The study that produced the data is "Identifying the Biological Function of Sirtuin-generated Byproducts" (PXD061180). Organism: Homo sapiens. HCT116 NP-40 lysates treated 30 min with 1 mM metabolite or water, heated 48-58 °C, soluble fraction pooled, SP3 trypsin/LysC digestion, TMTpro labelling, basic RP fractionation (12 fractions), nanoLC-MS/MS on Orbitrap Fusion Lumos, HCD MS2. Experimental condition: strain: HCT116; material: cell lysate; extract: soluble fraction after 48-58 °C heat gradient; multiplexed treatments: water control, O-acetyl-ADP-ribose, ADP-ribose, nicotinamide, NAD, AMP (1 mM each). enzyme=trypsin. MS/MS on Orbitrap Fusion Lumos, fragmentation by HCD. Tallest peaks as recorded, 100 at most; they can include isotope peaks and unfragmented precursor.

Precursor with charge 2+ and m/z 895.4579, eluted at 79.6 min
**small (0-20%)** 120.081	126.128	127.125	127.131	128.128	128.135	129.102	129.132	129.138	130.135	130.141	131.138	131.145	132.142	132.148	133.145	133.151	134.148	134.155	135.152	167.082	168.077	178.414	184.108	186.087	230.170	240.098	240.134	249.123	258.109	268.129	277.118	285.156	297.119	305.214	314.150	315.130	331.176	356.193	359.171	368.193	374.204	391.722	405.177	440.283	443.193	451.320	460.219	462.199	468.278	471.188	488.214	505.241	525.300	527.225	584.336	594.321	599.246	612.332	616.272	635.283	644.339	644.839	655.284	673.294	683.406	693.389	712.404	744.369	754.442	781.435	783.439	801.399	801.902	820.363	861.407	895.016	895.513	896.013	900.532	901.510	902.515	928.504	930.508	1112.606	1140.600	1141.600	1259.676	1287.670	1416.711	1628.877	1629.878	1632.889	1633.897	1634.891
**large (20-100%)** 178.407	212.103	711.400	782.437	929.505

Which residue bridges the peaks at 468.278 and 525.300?
The spacing comes out at 57.022. That corresponds to glycine (G), residue mass 57.021.

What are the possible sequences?
(+304.21)-YGSVAFPNFEQGVA (secure)

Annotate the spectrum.
120.081 is immonium F; 126.128 is reporter; 127.125 is reporter; 127.131 is reporter; 128.128 is reporter; 128.135 is reporter; 129.132 is reporter; 129.138 is reporter; 130.135 is reporter; 130.141 is reporter; 131.138 is reporter; 131.145 is reporter; 132.142 is reporter; 132.148 is reporter; 133.145 is reporter; 133.151 is reporter; 134.148 is reporter; 134.155 is reporter; 135.152 is reporter; 184.108 is internal PN-CO; 186.087 is internal QG; 212.103 is internal PN; 240.098 is internal EQ-H2O; 249.123 is internal FE-CO; 258.109 is internal EQ; 277.118 is internal FE; 285.156 is internal QGV; 297.119 is internal EQG-H2O; 305.214 is whole tag; 315.130 is internal EQG; 356.193 is y4-H2O; 359.171 is internal FPN; 374.204 is y4; 405.177 is internal FEQ; 440.283 is a1; 462.199 is internal FEQG; 468.278 is b1; 488.214 is internal PNFE; 525.300 is b2; 584.336 is a3; 594.321 is b3-H2O; 612.332 is b3; 616.272 is internal PNFEQ; 673.294 is internal PNFEQG; 683.406 is a4; 693.389 is b4-H2O; 711.400 is b4; 712.404 is b4 isotope; 754.442 is a5; 782.437 is b5; 783.439 is b5 isotope; 861.407 is y8; 901.510 is a6; 902.515 is a6 isotope; 929.505 is b6; 930.508 is b6 isotope; 1112.606 is a8; 1140.600 is b8; 1141.600 is b8 isotope; 1259.676 is a9; 1287.670 is b9; 1416.711 is b10

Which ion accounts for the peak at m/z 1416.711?
m/z 1416.711 is assigned as b10, that is, the first 10 residues (YGSVAFPNFE), charge 1+.

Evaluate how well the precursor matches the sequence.
Theoretical m/z 895.4576; mass error +0.3 ppm.